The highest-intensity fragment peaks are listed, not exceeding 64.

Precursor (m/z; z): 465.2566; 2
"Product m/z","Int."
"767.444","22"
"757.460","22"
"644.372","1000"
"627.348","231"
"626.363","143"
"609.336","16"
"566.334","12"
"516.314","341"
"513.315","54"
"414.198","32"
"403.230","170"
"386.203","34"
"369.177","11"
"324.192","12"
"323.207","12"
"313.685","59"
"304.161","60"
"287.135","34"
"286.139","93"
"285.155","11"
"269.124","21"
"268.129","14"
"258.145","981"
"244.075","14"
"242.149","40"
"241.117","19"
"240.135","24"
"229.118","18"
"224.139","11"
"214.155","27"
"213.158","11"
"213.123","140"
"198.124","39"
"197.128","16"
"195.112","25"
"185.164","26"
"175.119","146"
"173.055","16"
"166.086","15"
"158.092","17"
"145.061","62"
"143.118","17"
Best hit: (+57.02)-DIQIVER, probability 0.75; D(+57.02)IQIVER, probability 0.10
Same sequence; the site is what is uncertain.
Neutral mass: 928.499 Da
Identified fragments under the best match: {"a1+": 145.061, "y1-NH3+": 158.092, "b1+": 173.055, "y1+": 175.119, "IV-CO internal": 185.164, "IV internal": 213.158, "IQ-CO internal": 214.155, "VE internal": 229.118, "IQ internal": 242.149, "a2+": 258.145, "b2-H2O+": 268.129, "b2+": 286.139, "y2-NH3+": 287.135, "y2+": 304.161, "y5-H2O++": 313.685, "a3+": 386.203, "y3+": 403.230, "b3+": 414.198, "y4+": 516.314, "y5-NH3+": 627.348, "y5+": 644.372, "y6+": 757.460}

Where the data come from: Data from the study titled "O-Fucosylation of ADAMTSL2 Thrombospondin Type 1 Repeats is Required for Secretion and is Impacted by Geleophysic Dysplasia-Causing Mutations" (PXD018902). Sample origin: Mus musculus. Sample conditions: strain: HEK293T (expression host); material: purified recombinant ADAMTSL2-Myc-6xHis protein. Protease for the digest: trypsin. Acquisition: HCD on Q Exactive.